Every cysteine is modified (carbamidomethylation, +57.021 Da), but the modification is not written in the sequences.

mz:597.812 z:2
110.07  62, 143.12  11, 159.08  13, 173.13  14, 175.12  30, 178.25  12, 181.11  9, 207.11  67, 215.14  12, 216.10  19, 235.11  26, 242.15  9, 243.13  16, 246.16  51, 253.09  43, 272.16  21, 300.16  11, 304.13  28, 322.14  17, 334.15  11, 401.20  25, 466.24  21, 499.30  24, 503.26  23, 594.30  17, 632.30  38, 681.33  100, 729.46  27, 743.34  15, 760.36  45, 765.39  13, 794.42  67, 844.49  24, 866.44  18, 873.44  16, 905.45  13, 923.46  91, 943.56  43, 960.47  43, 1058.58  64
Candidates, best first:
- TGIEISQGFSR, probability 99%
Calculated mass: 1193.6041 Da
Share of listed intensity explained: 34%
Bond coverage: 7 of 10
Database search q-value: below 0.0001
Taxon: Moorella thermoacetica
Measured neutral mass: 1193.609 Da
Peak assignments:
159.08  b2
175.12  y1
272.16  b3
300.16  int GIE
401.20  b4
466.24  y4
594.30  y5
681.33  y6
794.42  y7
905.45  y8-H2O
923.46  y8
Looks chimeric with: SFSLQEAADAR [z=2] - b2 235.11, y2 246.16, b3 322.14, y5 503.26, y6 632.30, y7 760.36, y8 873.44, y9 960.47

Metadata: The sample material stems from Moorella thermoacetica ATCC 39073. Recorded for this sample: strain: ATCC 39073. Proteins were subjected to digestion with trypsin. Instrument: Orbitrap Fusion Lumos, HCD.